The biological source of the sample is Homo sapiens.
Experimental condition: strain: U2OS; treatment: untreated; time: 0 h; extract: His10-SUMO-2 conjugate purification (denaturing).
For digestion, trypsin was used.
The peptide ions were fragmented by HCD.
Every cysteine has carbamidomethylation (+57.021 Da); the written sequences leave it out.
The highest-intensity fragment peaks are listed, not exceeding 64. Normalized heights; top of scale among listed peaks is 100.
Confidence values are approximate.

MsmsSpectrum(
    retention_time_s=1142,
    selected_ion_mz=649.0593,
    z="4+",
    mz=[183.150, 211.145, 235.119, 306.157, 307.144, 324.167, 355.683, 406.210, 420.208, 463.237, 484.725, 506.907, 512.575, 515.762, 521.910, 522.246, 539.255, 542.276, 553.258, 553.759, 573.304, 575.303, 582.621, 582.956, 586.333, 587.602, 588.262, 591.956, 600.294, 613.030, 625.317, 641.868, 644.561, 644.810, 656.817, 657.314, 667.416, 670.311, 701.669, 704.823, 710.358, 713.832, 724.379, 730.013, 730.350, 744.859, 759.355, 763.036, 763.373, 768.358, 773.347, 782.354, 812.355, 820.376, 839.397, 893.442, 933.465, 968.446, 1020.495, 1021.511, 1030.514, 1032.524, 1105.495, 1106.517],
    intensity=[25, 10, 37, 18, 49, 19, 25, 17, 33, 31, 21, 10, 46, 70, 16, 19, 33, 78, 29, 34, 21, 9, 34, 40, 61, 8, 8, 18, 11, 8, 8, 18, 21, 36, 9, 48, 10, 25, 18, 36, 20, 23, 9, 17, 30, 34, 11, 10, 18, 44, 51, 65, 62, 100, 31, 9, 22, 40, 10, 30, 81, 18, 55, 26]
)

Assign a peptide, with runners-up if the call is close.
RESLSHEEHPHSHPLYGHGVCK (confident, 99%)

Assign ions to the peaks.
internal PL-CO	183.15
internal PL	211.15
internal HP	235.12
y2	307.14
b6(2+)	355.68
y3	406.21
b7(2+)	420.21
y4	463.24
b8(2+)	484.73
y9(2+)	515.76
b13(3+)	521.91
b13(3+) 13C	522.25
b9(2+)	553.26
b9(2+) 13C	553.76
b5	573.30
b15(3+)	591.96
y5	600.29
precursor-H2O(4+)	644.56
precursor-NH3(4+)	644.81
y6	657.31
b11(2+)	670.31
b12-H2O(2+)	704.82
b6	710.36
b12(2+)	713.83
b19(3+)	730.01
b19(3+) 13C	730.35
y13(2+)	744.86
b20(3+)	763.04
b20(3+) 13C	763.37
b13-H2O(2+)	773.35
b13(2+)	782.35
y7	820.38
b7	839.40
y8	933.47
b8	968.45
y9	1030.51
b9	1105.50

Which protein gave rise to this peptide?
Forkhead box protein P1 (FOXP1, Q9H334), residues 288 to 309.

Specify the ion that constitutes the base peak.
Ion y7 is the peak at m/z 820.376: the last 7 residues (YGHGVCK), charge 1+.